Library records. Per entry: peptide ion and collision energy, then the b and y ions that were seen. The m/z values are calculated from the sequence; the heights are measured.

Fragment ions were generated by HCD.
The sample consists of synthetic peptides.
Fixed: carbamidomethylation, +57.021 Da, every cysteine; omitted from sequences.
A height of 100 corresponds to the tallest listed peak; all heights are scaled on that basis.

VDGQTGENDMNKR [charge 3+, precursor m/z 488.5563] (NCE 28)
[175.119,12] (y1) | [215.103,26] (b2) | [272.124,2] (b3) | [303.214,4] (y2) | [389.187,5] (y6^2)
[482.219,38] (y8^2) | [532.743,49] (y9^2) | [548.297,13] (y4) | [596.772,8] (y10^2) | [625.283,92] (y11^2)
[663.324,9] (y5) | [682.797,100] (y12^2) | [777.367,11] (y6) | [906.410,5] (y7) | [963.431,13] (y8)
[1064.479,11] (y9)

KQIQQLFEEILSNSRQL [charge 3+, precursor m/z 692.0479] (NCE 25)
[132.102,5] (y1) | [260.160,6] (y2) | [313.685,1] (b5^2) | [352.688,3] (y6^2) | [409.230,13] (y7^2)
[416.262,8] (y3) | [443.761,5] (b7^2) | [465.772,5] (y8^2) | [498.303,4] (b4) | [503.294,17] (y4)
[508.282,14] (b8^2) | [530.293,2] (y9^2) | [572.803,79] (b9^2) | [594.815,1] (y10^2) | [617.337,35] (y5)
[626.362,7] (b5) | [629.346,46] (b10^2) | [668.349,2] (y11^2) | [685.888,20] (b11^2) | [704.369,100] (y6)
[729.404,11] (b12^2) | [739.446,13] (b6) | [786.425,1] (b13^2) | [817.453,55] (y7) | [829.941,4] (b14^2)
[886.515,9] (b7) | [907.992,19] (b15^2) | [930.537,9] (y8) | [972.021,11] (b16^2) | [1015.557,7] (b8)
[1059.579,4] (y9) | [1144.600,31] (b9) | [1188.622,2] (y10) | [1257.684,12] (b10)

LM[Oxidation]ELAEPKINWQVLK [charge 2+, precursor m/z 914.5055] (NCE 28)
[147.113,11] (y1) | [260.197,28] (y2) | [261.127,22] (b2) | [359.265,11] (y3) | [390.169,39] (b3)
[503.253,17] (b4) | [563.343,6] (y9^2) | [574.291,11] (b5) | [703.333,22] (b6) | [719.924,17] (y12^2)
[735.376,17] (b12^2) | [784.446,22] (y13^2) | [784.911,11] (b13^2) | [787.446,11] (y6) | [857.963,11] (y14^2)
[900.530,11] (y7) | [1125.678,100] (y9) | [1254.720,28] (y10) | [1325.758,33] (y11) | [1438.842,11] (y12)
[1567.884,11] (y13) | [1568.814,11] (b13)

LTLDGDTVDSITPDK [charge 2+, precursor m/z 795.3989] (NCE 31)
[147.113,9] (y1) | [215.139,64] (b2) | [262.140,11] (y2) | [359.193,100] (y3) | [443.250,10] (b4)
[460.240,60] (y4) | [573.324,6] (y5) | [615.298,3] (b6) | [660.356,26] (y6) | [688.333,4] (y13^2)
[775.383,35] (y7) | [874.452,19] (y8) | [930.441,1] (b9) | [975.499,26] (y9) | [1017.474,3] (b10)
[1090.526,12] (y10) | [1130.558,2] (b11) | [1147.548,46] (y11) | [1262.575,63] (y12) | [1375.659,30] (y13)
[1476.706,5] (y14)

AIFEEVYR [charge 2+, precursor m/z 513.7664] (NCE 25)
[175.119,3] (y1) | [185.128,46] (b2) | [332.197,7] (b3) | [338.182,8] (y2) | [421.706,53] (y6^2)
[437.251,11] (y3) | [461.239,2] (b4) | [478.248,3] (y7^2) | [566.293,34] (y4) | [695.336,31] (y5)
[842.404,100] (y6)

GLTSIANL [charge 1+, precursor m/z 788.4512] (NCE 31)
[171.113,65] (b2) | [246.145,74] (y2) | [272.160,100] (b3) | [317.182,35] (y3) | [359.193,97] (b4)
[472.277,55] (b5) | [543.314,39] (b6)

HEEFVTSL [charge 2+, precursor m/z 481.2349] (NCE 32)
[110.071,59] (imm H) | [132.102,64] (y1) | [219.134,84] (y2) | [267.109,63] (b2) | [320.182,7] (y3)
[396.151,35] (b3) | [543.220,100] (b4) | [642.288,54] (b5) | [743.336,8] (b6) | [830.368,5] (b7)

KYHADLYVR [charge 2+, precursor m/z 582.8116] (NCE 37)
[175.119,26] (y1) | [274.187,4] (y2) | [292.166,6] (b2) | [429.224,5] (b3) | [437.233,82] (y7^2)
[500.262,2] (b4) | [518.764,7] (y8^2) | [550.335,60] (y4) | [615.289,2] (b5) | [665.362,43] (y5)
[736.399,100] (y6) | [873.458,56] (y7) | [891.436,1] (b7) | [990.504,1] (b8) | [1036.521,28] (y8)

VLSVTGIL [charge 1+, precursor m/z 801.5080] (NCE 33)
[213.160,98] (b2) | [245.186,24] (y2) | [300.192,100] (b3) | [403.255,34] (y4) | [500.308,22] (b5)
[502.324,7] (y5) | [557.329,59] (b6) | [670.413,20] (b7)

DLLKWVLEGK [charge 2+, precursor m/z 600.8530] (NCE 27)
[147.113,16] (y1) | [204.134,100] (y2) | [229.118,54] (b2) | [333.177,29] (y3) | [342.202,26] (b3)
[430.255,14] (y7^2) | [446.261,29] (y4) | [470.297,11] (b4) | [486.797,69] (y8^2) | [543.340,65] (y9^2)
[545.329,30] (y5) | [656.377,27] (b5) | [731.409,99] (y6) | [755.445,19] (b6) | [859.504,70] (y7)
[868.529,21] (b7) | [972.588,37] (y8) | [997.572,47] (b8) | [1054.593,4] (b9)

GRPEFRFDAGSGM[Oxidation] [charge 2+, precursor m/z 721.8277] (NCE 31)
[166.053,15] (y1) | [214.130,40] (b2) | [223.075,10] (y2) | [438.165,10] (y5) | [440.225,20] (b4)
[503.249,100] (b8^2) | [615.266,10] (y11^2) | [639.305,15] (b12^2) | [1003.430,5] (y9) | [1229.526,15] (y11)

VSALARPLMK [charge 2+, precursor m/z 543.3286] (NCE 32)
[147.113,46] (y1) | [187.108,37] (b2) | [258.145,17] (b3) | [278.153,21] (y2) | [299.687,2] (b6^2)
[348.214,1] (b7^2) | [371.229,4] (b4) | [391.237,1] (y3) | [404.756,3] (b8^2) | [414.760,13] (y7^2)
[442.266,4] (b5) | [450.278,46] (y8^2) | [470.276,3] (b9^2) | [488.290,17] (y4) | [493.794,100] (y9^2)
[598.367,15] (b6) | [644.391,15] (y5) | [715.428,61] (y6) | [808.504,22] (b8) | [828.512,44] (y7)
[899.549,69] (y8) | [939.544,26] (b9) | [986.582,65] (y9)

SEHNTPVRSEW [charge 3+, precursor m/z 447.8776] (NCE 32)
[205.097,38] (y1) | [217.082,13] (b2) | [285.119,7] (b5^2) | [333.646,9] (b6^2) | [354.141,50] (b3)
[387.201,25] (y6^2) | [461.230,44] (b8^2) | [468.184,39] (b4) | [504.746,7] (b9^2) | [563.275,3] (y9^2)
[569.231,30] (b5) | [577.273,65] (y4) | [676.341,58] (y5) | [773.394,100] (y6) | [874.442,3] (y7)
[921.454,4] (b8) | [988.485,4] (y8)

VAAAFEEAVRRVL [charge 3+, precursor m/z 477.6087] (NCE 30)
[132.102,8] (y1) | [171.113,17] (b2) | [242.150,3] (b3) | [357.243,3] (y6^2) | [421.764,4] (y7^2)
[486.285,4] (y8^2) | [559.819,16] (y9^2) | [595.338,24] (y10^2) | [630.857,100] (y11^2) | [666.375,72] (y12^2)